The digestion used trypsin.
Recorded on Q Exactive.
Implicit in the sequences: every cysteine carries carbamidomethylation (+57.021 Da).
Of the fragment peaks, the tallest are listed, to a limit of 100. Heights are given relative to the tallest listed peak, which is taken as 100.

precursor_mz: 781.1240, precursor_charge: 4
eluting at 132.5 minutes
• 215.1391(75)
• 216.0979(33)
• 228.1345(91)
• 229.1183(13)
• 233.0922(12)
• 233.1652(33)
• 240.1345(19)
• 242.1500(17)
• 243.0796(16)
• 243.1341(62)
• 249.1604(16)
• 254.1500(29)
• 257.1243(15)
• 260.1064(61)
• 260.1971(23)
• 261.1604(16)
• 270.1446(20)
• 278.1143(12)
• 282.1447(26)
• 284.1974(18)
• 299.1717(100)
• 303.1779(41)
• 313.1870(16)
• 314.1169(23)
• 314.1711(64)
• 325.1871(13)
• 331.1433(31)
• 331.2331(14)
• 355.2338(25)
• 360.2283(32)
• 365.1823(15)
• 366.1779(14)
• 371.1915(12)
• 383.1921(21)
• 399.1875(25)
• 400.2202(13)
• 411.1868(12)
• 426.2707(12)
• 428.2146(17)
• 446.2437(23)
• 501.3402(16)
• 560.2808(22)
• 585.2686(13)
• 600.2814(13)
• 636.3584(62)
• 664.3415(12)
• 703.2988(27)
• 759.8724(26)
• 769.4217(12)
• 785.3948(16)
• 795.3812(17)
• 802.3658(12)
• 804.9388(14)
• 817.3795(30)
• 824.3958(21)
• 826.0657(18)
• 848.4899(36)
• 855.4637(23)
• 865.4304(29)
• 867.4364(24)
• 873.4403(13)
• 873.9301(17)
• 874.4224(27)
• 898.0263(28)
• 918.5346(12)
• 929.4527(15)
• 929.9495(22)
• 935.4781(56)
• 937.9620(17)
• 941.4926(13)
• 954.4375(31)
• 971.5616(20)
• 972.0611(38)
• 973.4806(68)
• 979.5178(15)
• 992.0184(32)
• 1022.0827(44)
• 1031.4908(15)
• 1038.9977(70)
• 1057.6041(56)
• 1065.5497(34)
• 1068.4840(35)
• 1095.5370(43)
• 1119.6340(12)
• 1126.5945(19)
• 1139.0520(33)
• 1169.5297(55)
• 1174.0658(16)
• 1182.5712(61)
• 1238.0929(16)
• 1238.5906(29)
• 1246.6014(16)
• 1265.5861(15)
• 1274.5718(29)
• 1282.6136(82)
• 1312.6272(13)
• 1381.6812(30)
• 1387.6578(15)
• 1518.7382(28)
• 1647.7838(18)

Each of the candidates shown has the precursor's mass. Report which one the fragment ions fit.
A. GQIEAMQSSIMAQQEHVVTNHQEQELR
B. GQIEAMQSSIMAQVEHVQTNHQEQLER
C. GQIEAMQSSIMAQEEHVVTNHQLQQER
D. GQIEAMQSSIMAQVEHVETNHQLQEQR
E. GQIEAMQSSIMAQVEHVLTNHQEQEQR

Answer: E
b and y ions matched in the spectrum: 10 for A, 16 for B, 11 for C, 18 for D and 23 for E.

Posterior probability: 0.99
Matched peaks:
* 303.1779 = y2
* 560.2808 = y4
* 817.3795 = y6
* 954.4375 = y7
* 1068.4840 = y8
* 1169.5297 = y9
* 585.2686 = y9^2
* 1282.6136 = y10
* 1381.6812 = y11
* 1518.7382 = y12
* 759.8724 = y12^2
* 1647.7838 = y13
* 824.3958 = y13^2
* 873.9301 = y14^2
* 937.9620 = y15^2
* 973.4806 = y16^2
* 1038.9977 = y17^2
* 1095.5370 = y18^2
* 1139.0520 = y19^2
* 1182.5712 = y20^2
* 1246.6014 = y21^2
* 299.1717 = b3
* 428.2146 = b4
* 1265.5861 = y10-NH3
* 929.4527 = y15-NH3^2
* 1174.0658 = y20-NH3^2
* 1238.0929 = y21-NH3^2
* 282.1447 = b3-NH3
* 411.1868 = b4-NH3
* 400.2202 = a4
* 314.1711 = internal IEA
* 331.1433 = internal AMQ
* 366.1779 = internal VEH
* 371.1915 = internal QIE
* 929.9495 = y15-NH3^2 iso1
* 1238.5906 = y21-NH3^2 iso1